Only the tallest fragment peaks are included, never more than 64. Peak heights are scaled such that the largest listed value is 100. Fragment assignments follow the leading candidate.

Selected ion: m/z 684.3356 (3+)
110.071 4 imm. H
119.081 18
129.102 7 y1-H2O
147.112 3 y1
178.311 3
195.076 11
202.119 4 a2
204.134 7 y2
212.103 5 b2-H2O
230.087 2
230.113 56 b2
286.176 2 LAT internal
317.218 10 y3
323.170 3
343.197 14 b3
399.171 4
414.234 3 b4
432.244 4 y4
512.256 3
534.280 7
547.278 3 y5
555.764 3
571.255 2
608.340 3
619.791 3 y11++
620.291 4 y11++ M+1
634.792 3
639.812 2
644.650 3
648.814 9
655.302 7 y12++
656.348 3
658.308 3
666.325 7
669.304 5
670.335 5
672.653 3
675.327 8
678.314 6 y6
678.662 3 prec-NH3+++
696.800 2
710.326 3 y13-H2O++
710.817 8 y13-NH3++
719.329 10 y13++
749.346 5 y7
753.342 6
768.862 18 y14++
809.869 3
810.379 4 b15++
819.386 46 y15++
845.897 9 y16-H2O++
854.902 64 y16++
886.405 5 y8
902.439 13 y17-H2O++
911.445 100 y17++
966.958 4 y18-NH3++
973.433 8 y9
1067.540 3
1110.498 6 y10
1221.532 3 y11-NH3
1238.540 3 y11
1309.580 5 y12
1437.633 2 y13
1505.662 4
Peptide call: TQLATVQAQHSHAMDDLGK
Probability correct: 99%
Elemental formula: C85H139N27O30S
Calculated monoisotopic mass: 2049.9902 Da
Mass error: -2.5 ppm
Share of listed intensity explained: 78%
Bond coverage: 17 of 18
Neutral mass: 2049.985 Da

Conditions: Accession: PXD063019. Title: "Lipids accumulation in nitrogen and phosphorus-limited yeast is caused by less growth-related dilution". Species listed for the study: Yarrowia lipolytica and Rhodotorula toruloides. The sample: strain: IFO0880; material: cells; method: label-free data-dependent acquisition, Orbitrap Fusion Lumos. For digestion, trypsin was used. The peptide ions were fragmented by HCD.